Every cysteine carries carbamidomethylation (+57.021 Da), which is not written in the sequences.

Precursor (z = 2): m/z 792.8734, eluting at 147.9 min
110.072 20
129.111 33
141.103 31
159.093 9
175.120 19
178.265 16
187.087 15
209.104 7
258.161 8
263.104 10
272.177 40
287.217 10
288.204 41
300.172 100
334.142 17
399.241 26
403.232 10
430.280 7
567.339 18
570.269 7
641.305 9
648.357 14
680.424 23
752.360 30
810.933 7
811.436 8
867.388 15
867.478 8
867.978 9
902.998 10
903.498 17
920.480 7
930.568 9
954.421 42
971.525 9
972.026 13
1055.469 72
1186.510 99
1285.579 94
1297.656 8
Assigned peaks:
imm(W): 159.093
y1+: 175.120
a2+: 272.177
y2+: 288.204
b2+: 300.172
b3+: 399.241
y3+: 403.232
y6+: 752.360
y7+: 867.388
y8+: 954.421
y9+: 1055.469
y10+: 1186.510
y11+: 1285.579
Best match: LWVMTSDYADDLR
Confidence in the match: very high
Close rivals: nothing close
Mods: none; Calculated mass: 1583.7290 Da; Precursor mass error: +2.1 ppm; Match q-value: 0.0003; Protein: Isoleucine--tRNA ligase (ileS, Q2KBZ3); Taxon: Rhizobium etli; Measured neutral mass: 1583.732 Da

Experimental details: The sample is from Rhizobium etli CFN 42. Conditions of this sample: strain: CFN42; material: bacteroids from root nodules; setting: symbiosis with Phaseolus vulgaris; time: 18 days post-inoculation. The peptides come from proteins digested with trypsin. The measurements used LTQ as the mass spectrometer and HCD for fragmentation.